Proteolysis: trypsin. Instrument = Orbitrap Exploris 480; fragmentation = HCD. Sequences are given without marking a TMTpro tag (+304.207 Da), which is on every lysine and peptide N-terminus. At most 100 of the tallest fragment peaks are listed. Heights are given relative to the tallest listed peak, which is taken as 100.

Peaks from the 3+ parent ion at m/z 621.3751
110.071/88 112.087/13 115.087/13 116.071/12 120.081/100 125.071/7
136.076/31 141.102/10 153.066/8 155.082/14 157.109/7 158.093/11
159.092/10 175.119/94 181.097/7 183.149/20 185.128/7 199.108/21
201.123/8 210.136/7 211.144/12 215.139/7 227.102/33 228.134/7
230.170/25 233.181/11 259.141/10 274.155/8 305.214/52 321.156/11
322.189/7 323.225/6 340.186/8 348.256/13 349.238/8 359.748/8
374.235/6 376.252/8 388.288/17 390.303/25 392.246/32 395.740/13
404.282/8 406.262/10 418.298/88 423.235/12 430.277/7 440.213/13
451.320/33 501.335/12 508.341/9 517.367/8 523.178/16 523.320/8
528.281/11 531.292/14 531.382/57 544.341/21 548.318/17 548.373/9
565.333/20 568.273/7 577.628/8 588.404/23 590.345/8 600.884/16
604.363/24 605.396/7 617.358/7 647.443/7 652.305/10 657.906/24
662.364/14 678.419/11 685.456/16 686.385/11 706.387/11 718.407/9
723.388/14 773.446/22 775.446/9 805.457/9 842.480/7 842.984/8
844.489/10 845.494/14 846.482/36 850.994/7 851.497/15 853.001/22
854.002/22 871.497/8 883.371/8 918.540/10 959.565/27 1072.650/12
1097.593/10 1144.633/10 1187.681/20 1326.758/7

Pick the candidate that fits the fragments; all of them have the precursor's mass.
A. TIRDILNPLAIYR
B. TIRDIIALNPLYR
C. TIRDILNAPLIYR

Pick B, TIRDIIALNPLYR. A count of matched b and y ions gives 7 for A, 13 for B and 7 for C.

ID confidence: confident
Annotated peaks:
imm R-NH3	112.087
imm Y	136.076
y1-H2O	157.109
y1-NH3	158.093
y1	175.119
whole tag	305.214
y2-NH3	321.156
b4++	395.740
b1	406.262
b2-H2O	501.335
y4-NH3	531.292
b7++	544.341
y4	548.318
b8++	600.884
b9++	657.906
y5	662.364
b4-NH3	773.446
y6	775.446
y7	846.482
y8	959.565
y9	1072.650
y10	1187.681
y11-NH3	1326.758